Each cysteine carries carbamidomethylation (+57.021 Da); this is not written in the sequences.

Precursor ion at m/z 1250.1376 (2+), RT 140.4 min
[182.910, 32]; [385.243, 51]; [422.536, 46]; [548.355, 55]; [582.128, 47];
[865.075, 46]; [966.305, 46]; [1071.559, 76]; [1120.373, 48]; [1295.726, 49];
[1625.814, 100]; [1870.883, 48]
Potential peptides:
1. TGILMLNMGGPETLGDVHDFLLR (tentative)
Precursor neutral mass: 2498.261 Da
Peak assignments:
[182.910, 32] "?"; [385.243, 51] "b4"; [422.536, 46] "?"; [548.355, 55] "y4"; [582.128, 47] "?";
[865.075, 46] "?"; [966.305, 46] "?"; [1071.559, 76] "y9"; [1120.373, 48] "?"; [1295.726, 49] "?";
[1625.814, 100] "y15"; [1870.883, 48] "y17"

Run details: The material is from Homo sapiens. The enzyme used for digestion was trypsin. Mass spectrometer used: Orbitrap Fusion Lumos.